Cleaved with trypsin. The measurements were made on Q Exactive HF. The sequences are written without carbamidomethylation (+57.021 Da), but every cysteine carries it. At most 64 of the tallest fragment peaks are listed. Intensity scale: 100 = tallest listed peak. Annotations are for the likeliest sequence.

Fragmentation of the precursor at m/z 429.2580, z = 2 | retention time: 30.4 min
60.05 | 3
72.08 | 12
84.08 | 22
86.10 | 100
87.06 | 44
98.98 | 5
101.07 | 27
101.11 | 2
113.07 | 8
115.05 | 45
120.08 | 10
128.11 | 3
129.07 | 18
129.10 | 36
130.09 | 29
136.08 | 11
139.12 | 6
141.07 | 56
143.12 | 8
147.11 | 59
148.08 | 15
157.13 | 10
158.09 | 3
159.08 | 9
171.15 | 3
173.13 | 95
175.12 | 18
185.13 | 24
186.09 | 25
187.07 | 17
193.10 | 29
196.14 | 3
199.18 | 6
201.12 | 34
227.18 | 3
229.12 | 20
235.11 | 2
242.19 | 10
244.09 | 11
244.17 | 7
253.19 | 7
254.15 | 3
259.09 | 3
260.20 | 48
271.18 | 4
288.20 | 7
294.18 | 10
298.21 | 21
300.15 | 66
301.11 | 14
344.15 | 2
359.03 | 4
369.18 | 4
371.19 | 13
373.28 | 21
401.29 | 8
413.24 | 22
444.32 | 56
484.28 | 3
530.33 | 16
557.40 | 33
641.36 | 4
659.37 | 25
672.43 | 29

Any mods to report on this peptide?
No modifications to list.

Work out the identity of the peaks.
  147.11 y1 +K
  260.20 y2 +L
  373.28 y3 +L
  444.32 y4 +A
  557.40 y5 +I
  672.43 y6 +D
  115.05 b2 +GG
  186.09 b3 +A
  301.11 b4 +D
  129.10 y1-H2O
  130.09 y1-NH3
  242.19 y2-H2O
  87.06 a2
  158.09 a3
  244.09 GAD internal
  298.21 IAL internal
  300.15 ADI internal
  371.19 ADIA internal
  413.24 DIAL internal
  84.08 immonium K-NH3
  86.10 immonium L/I
  101.11 immonium K

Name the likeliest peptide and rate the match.
GGADIALLK [very strong]

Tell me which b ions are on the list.
b2, b3 and b4.

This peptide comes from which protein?
Mast cell protease-11 (Prss34, Q80UR4), residues 128 to 136 (other genes whose proteins hold it: 2).